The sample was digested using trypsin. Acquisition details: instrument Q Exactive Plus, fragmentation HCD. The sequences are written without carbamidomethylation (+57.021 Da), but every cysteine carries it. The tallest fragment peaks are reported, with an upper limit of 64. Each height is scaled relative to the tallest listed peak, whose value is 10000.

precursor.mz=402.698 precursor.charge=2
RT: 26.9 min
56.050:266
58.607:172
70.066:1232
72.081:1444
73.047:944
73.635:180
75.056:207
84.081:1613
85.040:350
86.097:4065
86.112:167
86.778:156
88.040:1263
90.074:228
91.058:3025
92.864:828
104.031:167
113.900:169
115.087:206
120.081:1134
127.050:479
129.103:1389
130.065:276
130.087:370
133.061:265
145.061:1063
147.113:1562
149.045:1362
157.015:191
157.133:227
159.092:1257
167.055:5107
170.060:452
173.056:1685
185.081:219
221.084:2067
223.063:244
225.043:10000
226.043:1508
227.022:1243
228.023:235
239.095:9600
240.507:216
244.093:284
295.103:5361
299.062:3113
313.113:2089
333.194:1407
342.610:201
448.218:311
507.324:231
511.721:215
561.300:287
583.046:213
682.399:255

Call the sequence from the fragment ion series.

The 2+ precursor at m/z 402.698 corresponds to a neutral mass of 803.381 Da.

y ladder as read from the C-terminus, with water plus a proton (19.018) as the base:
y1 147.113: +128.095 = K
y2 333.194: +186.081 = W
y3 448.218: +115.024 = D
y4 561.300: +113.082 = L/I
From the last y ion to the intact peptide (MH+): 243.09 = a mass that would fit D + Q, or E + N, or G + W

b fragments, read from the N-terminus, starting with one proton (1.007):
b2 173.056: +172.049 = a mass that would fit D + G
b3 244.093: +71.037 = A

Partial sequence: [172.049 Da]ALDWK. Mass does not tell L from I, so L stands for either.

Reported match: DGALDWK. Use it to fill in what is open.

DG accounts for the 172.049 gap (calc. 172.048).
Whole peptide: calculated 803.381 Da, measured 803.381.

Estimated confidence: 0.95
Ion assignments:
84.08 immonium K-NH3
86.10 immonium L/I
88.04 a1
129.10 y1-H2O
130.09 y1-NH3
145.06 a2
147.11 y1
159.09 immonium W
173.06 b2
244.09 b3
333.19 y2
448.22 y3
561.30 y4